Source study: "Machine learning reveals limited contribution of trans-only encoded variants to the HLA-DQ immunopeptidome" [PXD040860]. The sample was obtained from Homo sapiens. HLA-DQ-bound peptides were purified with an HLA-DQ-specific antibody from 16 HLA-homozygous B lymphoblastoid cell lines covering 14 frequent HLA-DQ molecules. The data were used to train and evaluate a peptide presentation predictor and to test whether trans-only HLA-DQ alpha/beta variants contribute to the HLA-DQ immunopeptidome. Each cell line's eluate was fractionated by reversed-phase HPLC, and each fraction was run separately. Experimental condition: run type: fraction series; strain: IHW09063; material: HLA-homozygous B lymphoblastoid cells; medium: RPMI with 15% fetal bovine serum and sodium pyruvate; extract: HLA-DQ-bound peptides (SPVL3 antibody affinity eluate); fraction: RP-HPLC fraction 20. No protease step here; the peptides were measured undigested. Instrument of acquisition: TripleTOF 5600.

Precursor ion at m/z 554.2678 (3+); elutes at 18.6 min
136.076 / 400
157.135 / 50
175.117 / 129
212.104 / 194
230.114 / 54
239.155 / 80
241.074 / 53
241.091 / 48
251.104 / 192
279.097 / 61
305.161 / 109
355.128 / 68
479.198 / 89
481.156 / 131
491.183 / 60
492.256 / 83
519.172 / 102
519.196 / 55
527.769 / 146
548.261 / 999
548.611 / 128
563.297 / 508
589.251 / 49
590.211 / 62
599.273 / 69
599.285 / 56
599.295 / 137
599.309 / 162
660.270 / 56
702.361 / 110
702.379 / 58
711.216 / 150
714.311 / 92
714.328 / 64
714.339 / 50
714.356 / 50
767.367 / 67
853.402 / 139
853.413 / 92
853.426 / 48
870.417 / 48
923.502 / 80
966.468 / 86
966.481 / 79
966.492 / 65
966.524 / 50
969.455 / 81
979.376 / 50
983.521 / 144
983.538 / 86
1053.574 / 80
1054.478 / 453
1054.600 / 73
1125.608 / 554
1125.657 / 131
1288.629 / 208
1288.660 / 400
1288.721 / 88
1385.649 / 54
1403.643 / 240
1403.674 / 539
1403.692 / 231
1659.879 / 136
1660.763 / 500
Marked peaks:
548.261	precursor-H2O(3+)
1125.608	y9
1403.674	y11
563.297	y9(2+)
1660.763	precursor
136.076	Y immonium
1288.629	y10
251.104	int. DY-CO
527.769	y8(2+)
983.521	y7
853.402	y6-NH3
599.295	y4
175.117	y1
702.361	y11(2+)
305.161	y2-NH3
519.172	b4-NH3
492.256	y7(2+)
966.481	y7-NH3
355.128	b3-H2O
714.328	y5
590.211	b5-NH3
279.097	int. DY
660.270	b6-H2O
1385.649	y11-H2O
230.114	a2
241.074	b2-NH3
870.417	y6
Proposed sequence: QEDYAAIRDNYFR - near certain
Mods: none; Chemical formula: C73H105N21O24; Monoisotopic mass: 1659.7641 Da; Mass error: +10.5 ppm; Intensity explained: 58%; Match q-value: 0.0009; Measured neutral mass: 1659.782 Da; Order taken from the database: Q1-E2, N10-F12